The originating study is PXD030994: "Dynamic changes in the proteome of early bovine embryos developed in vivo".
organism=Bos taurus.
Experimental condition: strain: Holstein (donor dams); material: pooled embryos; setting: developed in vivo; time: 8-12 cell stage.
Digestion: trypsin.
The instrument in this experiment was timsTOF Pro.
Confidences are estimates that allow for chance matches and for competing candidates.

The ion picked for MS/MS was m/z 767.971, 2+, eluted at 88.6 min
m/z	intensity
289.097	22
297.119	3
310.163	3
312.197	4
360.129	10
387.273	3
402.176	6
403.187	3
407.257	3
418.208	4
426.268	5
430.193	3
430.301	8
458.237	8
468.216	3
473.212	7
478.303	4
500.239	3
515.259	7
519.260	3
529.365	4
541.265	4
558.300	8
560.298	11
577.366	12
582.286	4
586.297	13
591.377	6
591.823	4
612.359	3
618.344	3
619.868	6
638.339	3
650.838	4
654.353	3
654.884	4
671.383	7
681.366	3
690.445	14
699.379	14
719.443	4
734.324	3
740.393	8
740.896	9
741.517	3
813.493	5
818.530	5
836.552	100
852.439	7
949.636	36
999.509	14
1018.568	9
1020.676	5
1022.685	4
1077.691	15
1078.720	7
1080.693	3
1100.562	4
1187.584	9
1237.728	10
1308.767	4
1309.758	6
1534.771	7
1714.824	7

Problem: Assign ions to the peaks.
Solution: 289.097 is int(AC[Carbamidomethyl]G) | 360.129 is int(AC[Carbamidomethyl]GA) | 402.176 is int(IAC[Carbamidomethyl]G) | 430.301 is y4 | 458.237 is b4 | 515.259 is b5 | 529.365 is y5 | 558.300 is a6 | 577.366 is int(PPLVAV) | 586.297 is b6 | 654.884 is y13 2+ | 671.383 is a7 | 681.366 is b7-H2O | 699.379 is b7 | 836.552 is y8 | 949.636 is y9 | 1020.676 is y10 | 1077.691 is y11 | 1237.728 is y12 | 1308.767 is y13

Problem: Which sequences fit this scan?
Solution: LIAC[Carbamidomethyl]GALPPLVAVLK - firm, 99%
Further peaks fit a co-eluting peptide: FSISTFSFVDSVAK/2 at m/z 767.89, with 618.344 is y6 | 852.439 is y8 | 999.509 is y9 | 1187.584 is y11